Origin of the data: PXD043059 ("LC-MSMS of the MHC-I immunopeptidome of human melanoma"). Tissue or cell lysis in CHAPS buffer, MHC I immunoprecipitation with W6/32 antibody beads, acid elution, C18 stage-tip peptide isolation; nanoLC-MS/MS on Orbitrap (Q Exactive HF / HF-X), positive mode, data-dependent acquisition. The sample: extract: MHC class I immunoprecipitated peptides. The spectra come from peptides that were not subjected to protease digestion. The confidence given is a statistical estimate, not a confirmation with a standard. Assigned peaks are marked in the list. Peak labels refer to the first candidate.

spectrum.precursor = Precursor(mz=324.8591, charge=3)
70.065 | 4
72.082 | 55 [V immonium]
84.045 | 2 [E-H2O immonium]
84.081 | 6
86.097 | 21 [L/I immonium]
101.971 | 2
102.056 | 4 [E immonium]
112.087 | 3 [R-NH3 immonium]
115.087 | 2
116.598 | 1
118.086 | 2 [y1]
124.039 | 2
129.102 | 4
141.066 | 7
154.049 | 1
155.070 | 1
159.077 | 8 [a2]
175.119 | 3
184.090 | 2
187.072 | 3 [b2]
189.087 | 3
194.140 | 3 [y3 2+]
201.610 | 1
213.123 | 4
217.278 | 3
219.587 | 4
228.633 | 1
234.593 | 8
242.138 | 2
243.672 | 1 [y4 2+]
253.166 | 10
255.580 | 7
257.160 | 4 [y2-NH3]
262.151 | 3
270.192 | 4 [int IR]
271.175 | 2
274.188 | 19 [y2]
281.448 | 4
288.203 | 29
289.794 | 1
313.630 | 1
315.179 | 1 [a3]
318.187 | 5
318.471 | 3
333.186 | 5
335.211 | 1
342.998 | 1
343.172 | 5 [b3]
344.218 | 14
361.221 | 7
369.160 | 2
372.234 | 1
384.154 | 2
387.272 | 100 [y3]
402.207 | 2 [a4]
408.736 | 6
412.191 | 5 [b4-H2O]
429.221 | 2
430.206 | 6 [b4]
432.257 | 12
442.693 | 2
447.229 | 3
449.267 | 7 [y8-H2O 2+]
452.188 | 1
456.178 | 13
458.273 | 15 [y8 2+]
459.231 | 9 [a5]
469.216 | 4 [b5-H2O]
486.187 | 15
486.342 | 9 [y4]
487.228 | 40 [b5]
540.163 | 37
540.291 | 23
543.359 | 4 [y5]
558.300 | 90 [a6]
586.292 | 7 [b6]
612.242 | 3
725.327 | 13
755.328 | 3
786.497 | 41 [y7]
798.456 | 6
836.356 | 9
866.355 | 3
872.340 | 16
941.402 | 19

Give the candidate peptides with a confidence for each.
{"GERSGVIRV": 0.99}

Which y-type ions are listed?
y1, y2, y3, y4, y5, y7 and y8.

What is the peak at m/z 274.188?
Identity of m/z 274.188: y2 - the last 2 residues (RV), charge 1+.